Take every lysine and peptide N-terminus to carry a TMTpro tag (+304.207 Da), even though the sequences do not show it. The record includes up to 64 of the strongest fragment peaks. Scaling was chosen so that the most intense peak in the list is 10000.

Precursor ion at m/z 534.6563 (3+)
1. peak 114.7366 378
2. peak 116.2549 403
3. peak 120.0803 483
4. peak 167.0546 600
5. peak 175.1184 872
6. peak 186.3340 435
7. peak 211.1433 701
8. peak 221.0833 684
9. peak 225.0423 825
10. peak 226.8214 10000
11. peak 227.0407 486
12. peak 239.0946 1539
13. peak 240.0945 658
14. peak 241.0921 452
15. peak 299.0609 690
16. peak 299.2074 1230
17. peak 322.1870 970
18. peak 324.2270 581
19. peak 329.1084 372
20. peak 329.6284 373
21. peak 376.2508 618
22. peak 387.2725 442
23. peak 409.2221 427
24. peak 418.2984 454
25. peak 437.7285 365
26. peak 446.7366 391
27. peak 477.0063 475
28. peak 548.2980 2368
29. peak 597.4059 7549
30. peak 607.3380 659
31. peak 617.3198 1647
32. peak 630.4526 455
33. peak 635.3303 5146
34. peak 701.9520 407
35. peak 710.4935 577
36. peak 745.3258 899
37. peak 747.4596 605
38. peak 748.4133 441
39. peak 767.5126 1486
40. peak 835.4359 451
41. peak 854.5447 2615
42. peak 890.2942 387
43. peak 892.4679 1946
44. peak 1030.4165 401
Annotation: {"597.4059": "y5", "635.3303": "b4", "854.5447": "y8", "548.2980": "b3", "892.4679": "b7", "617.3198": "b4-18", "767.5126": "y7", "299.2074": "y5^2", "175.1184": "y1", "211.1433": "internal LP", "607.3380": "a4", "376.2508": "b1", "324.2270": "internal LPL", "710.4935": "y6", "387.2725": "y3", "748.4133": "b5"}
Peptide call: AGDSLSGLPLLVR (confidence 0.99)
Modifications: only the fixed ones
Elemental formula: C65[13C]7H125N17[15N]2O21
Calculated mass: 1600.9473 Da
Bond coverage: 9 of 12
Protein: histidine kinase (B9G79_15510, A0A1Z3NBM1)
Protein's organism: Bdellovibrio bacteriovorus
Neutral mass: 1600.947 Da
Residues the ladder does not order: G2-D3, P9-L10, L11-V12

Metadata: Organism: Bdellovibrio bacteriovorus HD100. Sample details: strain: HD100 and K-12 MG1655; material: cell pellet; genotype: wild type; medium: Ca/HEPES buffer. Digestion enzyme: trypsin. The data come from Orbitrap Fusion Lumos.